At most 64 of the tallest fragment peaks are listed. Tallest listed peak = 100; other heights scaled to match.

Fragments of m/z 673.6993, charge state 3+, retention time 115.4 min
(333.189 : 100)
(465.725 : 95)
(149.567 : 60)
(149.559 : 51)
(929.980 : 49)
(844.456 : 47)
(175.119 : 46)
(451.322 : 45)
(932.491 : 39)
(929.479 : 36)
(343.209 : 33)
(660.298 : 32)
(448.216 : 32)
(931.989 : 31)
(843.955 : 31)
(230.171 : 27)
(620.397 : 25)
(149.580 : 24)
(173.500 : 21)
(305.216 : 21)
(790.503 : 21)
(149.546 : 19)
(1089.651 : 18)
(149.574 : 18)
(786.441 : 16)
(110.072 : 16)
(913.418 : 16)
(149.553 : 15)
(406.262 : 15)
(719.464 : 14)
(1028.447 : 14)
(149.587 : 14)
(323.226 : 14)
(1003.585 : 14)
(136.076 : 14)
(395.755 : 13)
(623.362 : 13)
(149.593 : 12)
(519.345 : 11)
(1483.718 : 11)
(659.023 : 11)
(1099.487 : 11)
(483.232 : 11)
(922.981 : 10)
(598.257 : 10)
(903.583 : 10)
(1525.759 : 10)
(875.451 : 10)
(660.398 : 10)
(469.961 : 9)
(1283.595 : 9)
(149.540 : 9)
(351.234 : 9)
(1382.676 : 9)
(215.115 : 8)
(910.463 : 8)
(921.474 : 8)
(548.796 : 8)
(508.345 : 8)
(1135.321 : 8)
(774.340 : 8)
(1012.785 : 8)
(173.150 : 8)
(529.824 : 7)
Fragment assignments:
ion	m/z
y_1	175.119
y_3	333.189
y_4	448.216
y_6	660.298
y_9++	465.725
b_1	406.262
b_2	519.345
b_3	620.397
b_4	719.464
b_5	790.503
b_6	903.583
b_8	1089.651
b_13++	786.441
b_14++	843.955
y_2-NH3	215.115
y_9-NH3	913.418
y_10-NH3	1028.447
y_11-NH3	1099.487
y_13-NH3	1283.595
y_14-NH3	1382.676
y_15-NH3	1483.718
intact tag	305.216
b_14++ isotope	844.456
Rank 1: [TMTpro]-TITVALADGGRPDN[Deamidated]TGR
Confidence: very strong, 99%
Elemental formula: C78[13C]7H144N24[15N]2O30; Monoisotopic mass: 2018.0717 Da; Mass error: +2.2 ppm; Intensity explained: 45%; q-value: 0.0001; Protein: Alanine--tRNA ligase, cytoplasmic (Aars1, Q8BGQ7); Protein positions: 304-320; Protein's organism: Mus musculus; Precursor neutral mass: 2018.076 Da; Residues the ladder does not order: A7-D8, G9-R11, P12-D13, T15-G16

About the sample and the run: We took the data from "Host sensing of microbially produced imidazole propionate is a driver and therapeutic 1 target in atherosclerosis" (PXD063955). Sample organism: Mus musculus. Protease for the digest: trypsin. Mass spectrometer: Orbitrap Fusion. Fragmentation method: HCD.